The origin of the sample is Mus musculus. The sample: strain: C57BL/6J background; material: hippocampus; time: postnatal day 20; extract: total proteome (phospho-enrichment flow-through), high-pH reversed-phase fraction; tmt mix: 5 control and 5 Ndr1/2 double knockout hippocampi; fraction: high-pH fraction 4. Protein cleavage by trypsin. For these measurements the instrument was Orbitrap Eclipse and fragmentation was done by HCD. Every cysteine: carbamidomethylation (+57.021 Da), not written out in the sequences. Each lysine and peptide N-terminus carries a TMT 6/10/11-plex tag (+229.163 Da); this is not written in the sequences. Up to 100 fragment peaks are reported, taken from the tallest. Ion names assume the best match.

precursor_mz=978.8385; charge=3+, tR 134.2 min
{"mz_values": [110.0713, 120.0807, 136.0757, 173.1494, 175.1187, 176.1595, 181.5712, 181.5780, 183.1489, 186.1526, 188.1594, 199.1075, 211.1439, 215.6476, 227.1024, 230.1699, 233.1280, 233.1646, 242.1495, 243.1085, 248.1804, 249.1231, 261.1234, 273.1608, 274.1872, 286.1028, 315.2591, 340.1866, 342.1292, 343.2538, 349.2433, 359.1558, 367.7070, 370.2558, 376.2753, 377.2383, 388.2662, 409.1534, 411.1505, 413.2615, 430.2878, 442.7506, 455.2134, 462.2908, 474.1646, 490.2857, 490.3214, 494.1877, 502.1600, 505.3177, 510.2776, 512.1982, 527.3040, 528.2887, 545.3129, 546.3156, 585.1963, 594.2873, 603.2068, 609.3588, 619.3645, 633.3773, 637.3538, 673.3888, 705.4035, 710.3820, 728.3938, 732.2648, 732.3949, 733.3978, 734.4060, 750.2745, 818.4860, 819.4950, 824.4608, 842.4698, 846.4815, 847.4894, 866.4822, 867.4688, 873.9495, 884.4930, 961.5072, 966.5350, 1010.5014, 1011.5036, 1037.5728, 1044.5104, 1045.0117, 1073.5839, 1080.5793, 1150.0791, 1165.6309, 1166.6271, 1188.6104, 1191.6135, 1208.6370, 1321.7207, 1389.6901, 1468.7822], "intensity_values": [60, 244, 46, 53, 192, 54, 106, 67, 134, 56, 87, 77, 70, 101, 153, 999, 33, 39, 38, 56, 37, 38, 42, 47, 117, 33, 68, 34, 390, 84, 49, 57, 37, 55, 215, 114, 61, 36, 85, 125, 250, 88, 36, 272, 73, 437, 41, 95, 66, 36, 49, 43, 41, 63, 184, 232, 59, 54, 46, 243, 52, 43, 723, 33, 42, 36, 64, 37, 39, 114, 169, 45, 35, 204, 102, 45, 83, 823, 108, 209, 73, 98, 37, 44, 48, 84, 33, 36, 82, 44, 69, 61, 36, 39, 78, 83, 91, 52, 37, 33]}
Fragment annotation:
* 120.0807 = immonium F
* 136.0757 = immonium Y
* 175.1187 = y1
* 183.1489 = int PI-CO
* 199.1075 = int PE-CO
* 211.1439 = int PI
* 215.6476 = y3(2+)
* 227.1024 = int PE
* 230.1699 = cleaved tag
* 242.1495 = int IQ
* 243.1085 = int QN
* 249.1231 = int TF
* 273.1608 = y4(2+)
* 274.1872 = y2
* 340.1866 = int IPE
* 342.1292 = int PED
* 409.1534 = int CTF
* 413.2615 = y3-NH3
* 430.2878 = y3
* 442.7506 = y7(2+)
* 455.2134 = int IPED
* 462.2908 = a2
* 490.2857 = b2
* 502.1600 = int PEDC
* 527.3040 = y4-H2O
* 528.2887 = y4-NH3
* 545.3129 = y4
* 603.2068 = int PEDCT
* 609.3588 = a3
* 637.3538 = b3
* 710.3820 = int PLEDRV
* 734.4060 = b4
* 750.2745 = int PEDCTF
* 819.4950 = a5
* 847.4894 = b5
* 866.4822 = y7-H2O
* 867.4688 = y7-NH3
* 873.9495 = y14(2+)
* 884.4930 = y7
* 966.5350 = y8-NH3
* 1044.5104 = y17(2+)
* 1045.0117 = y17(2+)+i
* 1073.5839 = b7
* 1080.5793 = y9-NH3
* 1188.6104 = b8
* 1208.6370 = y10-NH3
* 1321.7207 = y11-NH3
* 1468.7822 = y12-NH3
Possible peptides: {"PYFPIPEDCTFIQNVPLEDRVR": "very high, 99%"}
Theoretical neutral mass: 2933.4949 Da; Mass error: -0.4 ppm; Share of listed intensity explained: 70%; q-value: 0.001; Protein match: Heterogeneous nuclear ribonucleoprotein U (Hnrnpu, Q8VEK3); Residues: 441-462; Observed mass: 2933.494 Da; Stretches of unproven order: P1-Y2, P6-E7, C9-V15, P16-E18